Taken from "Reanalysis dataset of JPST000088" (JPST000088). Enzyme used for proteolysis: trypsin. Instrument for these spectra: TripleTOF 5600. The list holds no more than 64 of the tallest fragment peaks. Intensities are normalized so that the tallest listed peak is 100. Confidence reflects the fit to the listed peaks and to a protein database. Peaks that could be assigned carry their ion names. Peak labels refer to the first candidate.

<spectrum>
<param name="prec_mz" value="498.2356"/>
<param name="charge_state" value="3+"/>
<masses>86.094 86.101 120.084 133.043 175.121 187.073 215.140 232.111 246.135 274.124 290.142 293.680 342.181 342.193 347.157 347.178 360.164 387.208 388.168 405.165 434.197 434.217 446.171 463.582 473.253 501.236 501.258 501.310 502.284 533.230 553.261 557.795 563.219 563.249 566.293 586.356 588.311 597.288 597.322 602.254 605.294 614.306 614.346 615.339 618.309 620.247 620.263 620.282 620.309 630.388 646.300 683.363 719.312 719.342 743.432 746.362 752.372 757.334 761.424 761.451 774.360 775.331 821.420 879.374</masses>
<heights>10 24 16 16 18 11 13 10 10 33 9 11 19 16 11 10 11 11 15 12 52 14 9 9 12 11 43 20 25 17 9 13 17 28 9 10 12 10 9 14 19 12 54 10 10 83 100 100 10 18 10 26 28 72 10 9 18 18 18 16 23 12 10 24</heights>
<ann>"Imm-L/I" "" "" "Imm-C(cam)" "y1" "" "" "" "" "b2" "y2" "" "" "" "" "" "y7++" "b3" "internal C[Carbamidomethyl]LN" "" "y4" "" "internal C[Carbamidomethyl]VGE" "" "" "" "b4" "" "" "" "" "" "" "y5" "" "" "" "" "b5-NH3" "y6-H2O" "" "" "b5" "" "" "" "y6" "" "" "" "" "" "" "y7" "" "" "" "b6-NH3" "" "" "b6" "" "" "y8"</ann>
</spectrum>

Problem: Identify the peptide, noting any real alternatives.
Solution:
#1 LC[Carbamidomethyl]LNIC[Carbamidomethyl]VGESGDR 0.99

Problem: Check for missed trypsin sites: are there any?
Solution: No.

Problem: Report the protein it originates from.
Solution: Large ribosomal subunit protein uL5 (RPL11, P62913), residues 20 to 32.